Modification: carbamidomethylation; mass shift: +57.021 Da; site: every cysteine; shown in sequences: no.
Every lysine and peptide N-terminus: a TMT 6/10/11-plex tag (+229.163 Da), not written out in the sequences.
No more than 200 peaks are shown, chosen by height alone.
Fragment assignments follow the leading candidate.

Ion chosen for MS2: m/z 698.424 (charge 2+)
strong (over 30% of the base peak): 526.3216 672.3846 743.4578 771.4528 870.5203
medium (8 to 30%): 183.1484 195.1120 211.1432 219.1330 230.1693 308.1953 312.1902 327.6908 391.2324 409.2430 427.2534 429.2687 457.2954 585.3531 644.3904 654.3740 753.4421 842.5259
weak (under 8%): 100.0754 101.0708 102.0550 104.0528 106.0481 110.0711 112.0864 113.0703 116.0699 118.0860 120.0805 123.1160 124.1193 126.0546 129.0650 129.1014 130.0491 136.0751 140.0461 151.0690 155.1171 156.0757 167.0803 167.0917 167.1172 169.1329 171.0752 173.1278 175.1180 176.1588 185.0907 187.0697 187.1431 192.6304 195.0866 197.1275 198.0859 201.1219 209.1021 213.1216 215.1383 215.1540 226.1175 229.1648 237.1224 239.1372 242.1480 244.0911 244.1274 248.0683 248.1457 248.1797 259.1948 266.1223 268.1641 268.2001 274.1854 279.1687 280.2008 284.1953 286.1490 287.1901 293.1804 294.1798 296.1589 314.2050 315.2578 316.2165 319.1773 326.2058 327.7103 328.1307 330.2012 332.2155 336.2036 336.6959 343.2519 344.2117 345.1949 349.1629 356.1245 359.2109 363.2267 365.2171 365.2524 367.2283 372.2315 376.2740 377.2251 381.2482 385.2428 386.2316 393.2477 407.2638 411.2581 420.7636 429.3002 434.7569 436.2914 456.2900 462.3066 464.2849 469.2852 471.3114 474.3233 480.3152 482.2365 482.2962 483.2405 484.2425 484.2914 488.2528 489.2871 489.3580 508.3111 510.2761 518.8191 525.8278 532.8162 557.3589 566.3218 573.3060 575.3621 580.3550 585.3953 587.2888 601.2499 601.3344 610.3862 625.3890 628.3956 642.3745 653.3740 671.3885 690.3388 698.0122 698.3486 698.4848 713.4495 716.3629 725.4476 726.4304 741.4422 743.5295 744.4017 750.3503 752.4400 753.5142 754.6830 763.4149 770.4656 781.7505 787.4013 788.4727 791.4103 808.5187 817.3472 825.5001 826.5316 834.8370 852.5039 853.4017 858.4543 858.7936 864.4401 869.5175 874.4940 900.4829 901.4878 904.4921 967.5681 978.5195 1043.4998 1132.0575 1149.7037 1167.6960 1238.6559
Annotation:
y1 +V	118.0860
y2 +T	219.1330
y3 +I	332.2155
y4 +P	429.2687
y5 +P	526.3216
y6 +V	625.3890
b1 +G	287.1901
b2 +G	344.2117
b3 +L	457.2954
b4 +Q	585.3531
b5 +S	672.3846
b6 +V	771.4528
b7 +V	870.5203
b8 +P	967.5681
y1-H2O	100.0754
y2-H2O	201.1219
y3-H2O	314.2050
y4-H2O	411.2581
y5-H2O	508.3111
b5-H2O	654.3740
b6-H2O	753.4421
b7-H2O	852.5039
a1	259.1948
a2	316.2165
a3	429.3002
a4	557.3589
a5	644.3904
a6	743.4578
a7	842.5259
int PP-CO	167.1172
int VP-CO	169.1329
int PI-CO	183.1484
int IT-CO	187.1431
int PP	195.1120
int VP	197.1275
int PI	211.1432
int IT	215.1383
int LQ	242.1480
int VPP	294.1798
int PPI	308.1953
int PIT	312.1902
int VVPP	393.2477
int VPPI	407.2638
int PPIT	409.2430
Q immonium	101.0708
tag ion	230.1693
Rank 1: GGLQSVVPPITV [99%]
Mods: only the fixed ones
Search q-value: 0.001
Protein: Eukaryotic translation initiation factor 3 subunit M (v1g192238, A7SPX9)
Location: 368-379
Protein's organism: Nematostella vectensis
Residues whose order the peaks leave open: none

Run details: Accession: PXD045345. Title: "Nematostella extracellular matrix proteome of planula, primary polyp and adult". The sample originates from Nematostella vectensis. Experimental condition: material: decellularized mesoglea (extracellular matrix). The peptides come from proteins digested with trypsin. Instrument = Q Exactive.